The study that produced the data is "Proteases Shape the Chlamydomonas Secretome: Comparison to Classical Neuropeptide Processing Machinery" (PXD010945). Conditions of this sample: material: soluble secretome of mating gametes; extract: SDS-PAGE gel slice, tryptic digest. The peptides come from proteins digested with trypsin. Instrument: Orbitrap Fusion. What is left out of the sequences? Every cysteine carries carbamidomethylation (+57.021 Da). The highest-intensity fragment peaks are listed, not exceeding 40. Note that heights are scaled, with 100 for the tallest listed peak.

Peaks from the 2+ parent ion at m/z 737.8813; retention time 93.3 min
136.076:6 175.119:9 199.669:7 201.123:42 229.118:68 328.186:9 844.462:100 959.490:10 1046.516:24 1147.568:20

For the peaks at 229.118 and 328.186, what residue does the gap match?
Here the gap is 99.068, a match for valine (V) with its residue mass of 99.068.

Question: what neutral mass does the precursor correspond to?
1473.748 Da, found by subtracting 1.00728 from the m/z and multiplying the difference by 2.

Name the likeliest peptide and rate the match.
VEVTSDPFNPLTR (high, 99%)

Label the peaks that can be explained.
844.462 (y_7) | 229.118 (b_2) | 201.123 (a_2) | 1046.516 (y_9) | 1147.568 (y_10) | 959.490 (y_8) | 328.186 (b_3) | 175.119 (y_1)

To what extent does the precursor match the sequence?
Against the calculated m/z of 737.8805, the error is +1.1 ppm.